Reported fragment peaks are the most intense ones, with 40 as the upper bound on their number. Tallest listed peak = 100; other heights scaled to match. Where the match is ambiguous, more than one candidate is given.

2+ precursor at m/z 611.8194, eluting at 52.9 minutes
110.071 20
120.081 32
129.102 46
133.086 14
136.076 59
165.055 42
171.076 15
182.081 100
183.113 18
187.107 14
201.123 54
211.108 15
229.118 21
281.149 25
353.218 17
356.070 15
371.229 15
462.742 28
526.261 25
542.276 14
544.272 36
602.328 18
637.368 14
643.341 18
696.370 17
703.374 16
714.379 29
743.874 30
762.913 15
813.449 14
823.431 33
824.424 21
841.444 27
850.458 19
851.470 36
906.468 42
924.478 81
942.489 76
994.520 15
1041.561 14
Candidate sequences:
1. EVGLKQADTVY	0.99
PTMs: none | Monoisotopic mass: 1221.6241 Da | Intensity explained: 50% | Protein match: Carbamoyl-phosphate synthase [ammonia], mitochondrial (CPS1, P31327) | Taxon: Homo sapiens | Measured neutral mass: 1221.624 Da
Matched peaks:
136.076  imm. Y
182.081  y1
201.123  a2
211.108  b2-H2O
229.118  b2
281.149  y2
462.742  b9-H2O²⁺
637.368  b6-H2O
813.449  a8
823.431  b8-H2O
841.444  b8
924.478  b9-H2O
942.489  b9
994.520  y9
1041.561  b10

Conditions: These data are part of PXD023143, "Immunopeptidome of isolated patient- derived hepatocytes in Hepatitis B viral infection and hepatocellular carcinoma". Biological source: Homo sapiens. The sample: extract: HLA-I bound peptides (immunoprecipitation). Was there a digestion step? No, the peptides were measured without protease treatment. Note that the data were acquired on Orbitrap Fusion Lumos with HCD fragmentation.